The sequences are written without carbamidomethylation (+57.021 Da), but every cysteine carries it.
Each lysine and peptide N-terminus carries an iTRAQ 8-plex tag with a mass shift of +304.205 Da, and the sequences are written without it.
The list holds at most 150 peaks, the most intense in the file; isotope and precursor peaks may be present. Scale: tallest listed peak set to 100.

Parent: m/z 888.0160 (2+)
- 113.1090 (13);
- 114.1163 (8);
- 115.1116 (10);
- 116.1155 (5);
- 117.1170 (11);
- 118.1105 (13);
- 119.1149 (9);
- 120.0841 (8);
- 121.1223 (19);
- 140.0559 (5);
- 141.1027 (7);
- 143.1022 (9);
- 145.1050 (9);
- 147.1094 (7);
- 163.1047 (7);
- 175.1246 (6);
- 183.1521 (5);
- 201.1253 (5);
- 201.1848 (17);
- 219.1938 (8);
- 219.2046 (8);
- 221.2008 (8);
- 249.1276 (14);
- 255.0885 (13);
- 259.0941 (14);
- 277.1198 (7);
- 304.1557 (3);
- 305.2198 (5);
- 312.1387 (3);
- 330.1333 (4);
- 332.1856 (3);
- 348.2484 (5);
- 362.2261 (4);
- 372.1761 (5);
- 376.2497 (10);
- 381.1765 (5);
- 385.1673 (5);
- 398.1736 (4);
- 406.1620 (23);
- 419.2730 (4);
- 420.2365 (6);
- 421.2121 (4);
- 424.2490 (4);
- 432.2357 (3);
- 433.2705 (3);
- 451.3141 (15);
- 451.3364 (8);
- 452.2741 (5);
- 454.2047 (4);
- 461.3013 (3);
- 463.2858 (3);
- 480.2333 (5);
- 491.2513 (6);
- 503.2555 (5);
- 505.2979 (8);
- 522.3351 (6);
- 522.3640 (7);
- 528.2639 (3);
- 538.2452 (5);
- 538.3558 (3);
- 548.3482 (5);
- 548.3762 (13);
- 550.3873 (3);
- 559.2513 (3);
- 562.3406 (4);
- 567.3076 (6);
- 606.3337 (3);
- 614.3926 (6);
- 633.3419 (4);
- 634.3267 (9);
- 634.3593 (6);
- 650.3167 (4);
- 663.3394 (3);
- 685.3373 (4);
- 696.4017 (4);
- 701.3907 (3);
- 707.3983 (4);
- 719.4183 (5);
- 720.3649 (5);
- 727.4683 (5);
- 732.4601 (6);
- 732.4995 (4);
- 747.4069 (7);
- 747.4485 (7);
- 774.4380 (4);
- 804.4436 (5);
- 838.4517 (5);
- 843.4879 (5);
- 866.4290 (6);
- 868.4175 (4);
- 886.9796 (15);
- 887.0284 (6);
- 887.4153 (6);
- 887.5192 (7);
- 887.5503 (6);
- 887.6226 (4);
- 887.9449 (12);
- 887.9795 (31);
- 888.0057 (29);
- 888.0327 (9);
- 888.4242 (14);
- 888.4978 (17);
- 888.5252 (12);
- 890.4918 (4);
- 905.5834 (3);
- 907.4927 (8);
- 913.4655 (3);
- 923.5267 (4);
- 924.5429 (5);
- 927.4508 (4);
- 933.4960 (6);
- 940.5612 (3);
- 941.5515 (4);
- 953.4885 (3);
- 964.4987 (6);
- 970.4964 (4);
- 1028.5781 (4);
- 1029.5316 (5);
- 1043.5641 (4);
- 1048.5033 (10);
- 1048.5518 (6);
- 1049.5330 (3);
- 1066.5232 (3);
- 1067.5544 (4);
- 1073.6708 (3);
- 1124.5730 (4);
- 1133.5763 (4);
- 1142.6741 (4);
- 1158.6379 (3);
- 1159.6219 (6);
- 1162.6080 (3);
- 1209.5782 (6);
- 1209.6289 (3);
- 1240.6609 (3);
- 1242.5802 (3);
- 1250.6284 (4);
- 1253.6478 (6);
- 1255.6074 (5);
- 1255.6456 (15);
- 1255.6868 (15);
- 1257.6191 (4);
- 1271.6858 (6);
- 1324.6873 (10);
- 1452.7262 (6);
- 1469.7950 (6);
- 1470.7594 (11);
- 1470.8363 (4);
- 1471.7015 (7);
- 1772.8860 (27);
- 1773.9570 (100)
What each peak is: 451.3141 y1 +K, 614.3926 y2 +Y, 727.4683 y3 +I, 1028.5781 y5 +WD, 376.2497 b1 +A, 505.2979 b2 +E, 634.3267 b3 +E, 747.4069 b4 +I, 933.4960 b5 +W, 1324.6873 b8 +DIY, 1253.6478 y7-NH3, 348.2484 a1, 606.3337 a3, 113.1090 reporter, 114.1163 reporter, 115.1116 reporter, 116.1155 reporter, 117.1170 reporter, 118.1105 reporter, 119.1149 reporter, 121.1223 reporter
Putative peptide: AEEIWDIYK
Match confidence: 90%
Molecular formula: C69[13C]14H127N17[15N]2O23; Theoretical neutral mass: 1773.9763 Da; Error: +23.2 ppm; Share of listed intensity explained: 16%; Bond coverage: 8 of 8; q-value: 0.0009; Neutral mass: 1774.017 Da; Stretches of unproven order: none

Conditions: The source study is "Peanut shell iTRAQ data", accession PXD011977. The origin of the sample is Arachis hypogaea. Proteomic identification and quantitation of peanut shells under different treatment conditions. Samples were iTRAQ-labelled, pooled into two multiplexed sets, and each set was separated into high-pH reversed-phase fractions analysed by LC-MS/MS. The sample: run type: fraction series; material: shell; extract: high-pH reversed-phase peptide fraction; itraq channels: mixed treatment conditions. The protease used was trypsin. MS/MS acquired on TripleTOF 5600.